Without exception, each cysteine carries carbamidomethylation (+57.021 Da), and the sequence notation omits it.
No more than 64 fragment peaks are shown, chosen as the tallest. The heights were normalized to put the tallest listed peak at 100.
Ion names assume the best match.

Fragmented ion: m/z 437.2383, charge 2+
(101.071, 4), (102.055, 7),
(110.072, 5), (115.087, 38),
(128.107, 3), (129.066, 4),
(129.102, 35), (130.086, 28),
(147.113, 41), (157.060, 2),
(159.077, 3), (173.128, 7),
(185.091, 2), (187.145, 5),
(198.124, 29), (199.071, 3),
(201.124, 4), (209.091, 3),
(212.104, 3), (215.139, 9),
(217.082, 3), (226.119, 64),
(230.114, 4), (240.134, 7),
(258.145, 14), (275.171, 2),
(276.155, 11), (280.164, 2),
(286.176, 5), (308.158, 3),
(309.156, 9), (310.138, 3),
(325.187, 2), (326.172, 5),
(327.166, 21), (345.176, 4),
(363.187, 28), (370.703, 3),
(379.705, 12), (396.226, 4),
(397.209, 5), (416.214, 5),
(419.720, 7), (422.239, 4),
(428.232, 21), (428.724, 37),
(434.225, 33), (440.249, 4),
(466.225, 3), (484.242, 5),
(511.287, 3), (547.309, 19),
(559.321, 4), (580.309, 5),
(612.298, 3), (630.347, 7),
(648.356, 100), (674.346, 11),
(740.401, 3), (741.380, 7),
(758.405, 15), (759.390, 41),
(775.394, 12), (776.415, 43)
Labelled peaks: 101.071 [Q immonium], 102.055 [E immonium], 129.102 [y1-H2O], 130.086 [y1-NH3], 147.113 [y1], 159.077 [int. AS], 187.145 [int. TL-CO], 198.124 [a2], 199.071 [int. SE-H2O], 209.091 [b2-NH3], 212.104 [int. QT-H2O], 215.139 [int. TL], 217.082 [int. SE], 226.119 [b2], 230.114 [int. QT], 258.145 [y2-H2O], 276.155 [y2], 286.176 [int. TLA], 309.156 [b3-H2O], 310.138 [b3-NH3], 327.166 [b3], 345.176 [y3-H2O], 363.187 [y3], 379.705 [y7-H2O++], 416.214 [y4-H2O], 422.239 [b4-H2O], 428.232 [precursor-H2O++], 428.724 [precursor-NH3++], 434.225 [y4], 440.249 [b4], 511.287 [b5], 547.309 [y5], 580.309 [b6-H2O], 630.347 [y6-H2O], 648.356 [y6], 758.405 [y7-H2O], 759.390 [y7-NH3], 776.415 [y7]
Assignment: PQTLASEK
Confidence: firm, 99%
Modified residues: none
Theoretical neutral mass: 872.4603 Da
Matched intensity: 82%
Species: Homo sapiens
Observed mass: 872.462 Da
Order taken from the database: none

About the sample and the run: The sample is from Homo sapiens. The proteins underwent trypsin digestion. Acquired with HCD fragmentation.